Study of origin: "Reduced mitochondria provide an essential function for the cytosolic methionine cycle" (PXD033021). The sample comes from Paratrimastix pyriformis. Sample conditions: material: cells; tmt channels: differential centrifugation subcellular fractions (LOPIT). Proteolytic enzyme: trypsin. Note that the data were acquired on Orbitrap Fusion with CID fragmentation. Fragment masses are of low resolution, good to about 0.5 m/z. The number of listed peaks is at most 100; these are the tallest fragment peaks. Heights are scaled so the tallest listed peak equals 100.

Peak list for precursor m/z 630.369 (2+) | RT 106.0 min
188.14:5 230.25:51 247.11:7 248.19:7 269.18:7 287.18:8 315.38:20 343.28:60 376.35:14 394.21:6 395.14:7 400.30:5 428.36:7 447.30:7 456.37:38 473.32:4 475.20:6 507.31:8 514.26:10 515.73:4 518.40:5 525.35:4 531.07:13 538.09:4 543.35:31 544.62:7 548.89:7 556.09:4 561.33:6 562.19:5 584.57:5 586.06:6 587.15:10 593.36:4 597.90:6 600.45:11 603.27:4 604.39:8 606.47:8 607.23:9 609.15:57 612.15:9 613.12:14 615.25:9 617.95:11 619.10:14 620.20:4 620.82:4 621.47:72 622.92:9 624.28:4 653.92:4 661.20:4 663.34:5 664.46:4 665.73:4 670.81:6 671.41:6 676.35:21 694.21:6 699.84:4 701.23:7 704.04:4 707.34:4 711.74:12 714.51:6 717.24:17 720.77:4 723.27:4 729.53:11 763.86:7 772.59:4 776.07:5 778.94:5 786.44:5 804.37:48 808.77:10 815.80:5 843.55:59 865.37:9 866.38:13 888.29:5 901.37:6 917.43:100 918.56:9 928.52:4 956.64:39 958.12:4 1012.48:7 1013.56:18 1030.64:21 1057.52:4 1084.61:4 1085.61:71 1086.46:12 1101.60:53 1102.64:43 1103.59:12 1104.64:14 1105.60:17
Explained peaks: {"y5": 717.24, "y6 +S": 804.37, "y7 +I": 917.43, "b1 +(tmt)-I": 343.28, "b2 +I": 456.37, "b3 +S": 543.35, "b4 +W": 729.53, "b5 +N": 843.55, "b6 +I": 956.64, "b7 +E": 1085.61, "y2-NH3": 287.18, "y3-NH3": 400.30, "y4-NH3": 514.26, "y6-H2O": 786.44, "b3-H2O": 525.35, "a1": 315.38, "a2": 428.36, "a6": 928.52, "precursor-H2O²⁺": 621.47, "y7 isotope": 918.56, "b7 isotope": 1086.46}
Likeliest peptide: (tmt)-IISWNIER
Conf.: near certain, 99%
PTMs: a TMT 6/10/11-plex tag on the N-terminus; Monoisotopic mass: 1258.7237 Da; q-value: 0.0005; Protein match: Endonuclease/exonuclease/phosphatase domain-containing protein (PAPYR_3151, A0ABQ8UQH1); Residues whose order the peaks leave open: none